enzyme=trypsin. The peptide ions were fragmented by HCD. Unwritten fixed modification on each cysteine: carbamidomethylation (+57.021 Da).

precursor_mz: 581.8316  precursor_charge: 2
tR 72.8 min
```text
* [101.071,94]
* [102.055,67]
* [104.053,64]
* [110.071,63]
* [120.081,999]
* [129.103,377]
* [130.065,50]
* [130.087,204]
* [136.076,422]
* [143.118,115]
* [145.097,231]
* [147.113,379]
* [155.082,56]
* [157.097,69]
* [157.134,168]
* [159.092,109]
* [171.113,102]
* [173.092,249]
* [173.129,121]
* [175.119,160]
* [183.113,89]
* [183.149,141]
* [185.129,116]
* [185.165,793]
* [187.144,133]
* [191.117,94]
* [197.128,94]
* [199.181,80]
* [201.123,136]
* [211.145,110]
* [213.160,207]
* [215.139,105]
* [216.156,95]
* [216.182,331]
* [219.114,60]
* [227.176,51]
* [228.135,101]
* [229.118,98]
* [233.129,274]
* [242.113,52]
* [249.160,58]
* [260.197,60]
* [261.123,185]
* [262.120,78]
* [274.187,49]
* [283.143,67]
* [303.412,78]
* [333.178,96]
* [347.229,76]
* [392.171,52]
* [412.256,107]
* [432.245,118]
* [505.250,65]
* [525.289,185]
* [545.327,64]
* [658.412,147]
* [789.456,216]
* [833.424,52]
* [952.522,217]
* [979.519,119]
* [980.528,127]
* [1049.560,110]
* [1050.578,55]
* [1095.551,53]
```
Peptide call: IPYMLIVGEK
Confidence in the match: very high
Could also be: none in contention
PTMs: none
Molecular formula: C55H91N11O14S
Monoisotopic mass: 1161.6468 Da
Mass error: +1.6 ppm
Bond coverage: 8 of 9
Measured neutral mass: 1161.649 Da
Order not fixed by the main ion series: G8-E9
Fragment annotation: 136.076 is imm Y, 147.113 is y1, 129.103 is y1-H2O, 952.522 is y8, 789.456 is y7, 130.087 is y1-NH3, 525.289 is y9++, 658.412 is y6, 183.149 is a2, 432.245 is y4, 211.145 is b2, 1049.560 is y9, 333.178 is y3, 102.055 is imm E, 505.250 is b4, 104.053 is imm M, 545.327 is y5